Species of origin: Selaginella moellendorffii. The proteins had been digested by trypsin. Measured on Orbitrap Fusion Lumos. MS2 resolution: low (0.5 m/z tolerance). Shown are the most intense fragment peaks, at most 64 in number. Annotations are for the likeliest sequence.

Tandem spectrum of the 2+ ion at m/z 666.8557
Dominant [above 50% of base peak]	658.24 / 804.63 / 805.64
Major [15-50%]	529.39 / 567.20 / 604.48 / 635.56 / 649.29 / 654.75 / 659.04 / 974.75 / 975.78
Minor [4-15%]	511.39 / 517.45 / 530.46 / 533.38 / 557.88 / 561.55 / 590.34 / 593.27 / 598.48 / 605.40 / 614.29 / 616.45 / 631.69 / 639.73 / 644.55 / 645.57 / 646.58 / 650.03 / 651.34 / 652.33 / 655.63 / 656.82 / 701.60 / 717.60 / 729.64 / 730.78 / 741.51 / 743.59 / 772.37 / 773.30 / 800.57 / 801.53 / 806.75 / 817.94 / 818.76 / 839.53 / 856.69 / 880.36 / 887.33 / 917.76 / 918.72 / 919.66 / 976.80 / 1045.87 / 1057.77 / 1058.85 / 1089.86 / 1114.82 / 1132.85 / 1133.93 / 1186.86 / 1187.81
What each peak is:
517.45	y4
604.48	y5 +S
717.60	y6 +L
804.63	y7 +S
917.76	y8 +I
974.75	y9 +G
1045.87	y10 +A
1132.85	y11 +S
567.20	y11 2+
631.69	y12 2+ +E
529.39	b6
616.45	b7 +S
729.64	b8 +L
1057.77	b11 +SQI
1186.86	b12 +E
1114.82	y11-H2O
511.39	b6-H2O
598.48	b7-H2O
658.24	p-H2O 2+
530.46	b6 M+1
605.40	y5 M+1
805.64	y7 M+1
975.78	y9 M+1
1133.93	y11 M+1
Interpretation: AESAGISLSQIEK 0.99
PTMs: none | Calculated monoisotopic mass: 1331.6933 Da | Cleavages seen: 11 of 12 | Residues whose order the peaks leave open: Q10-I11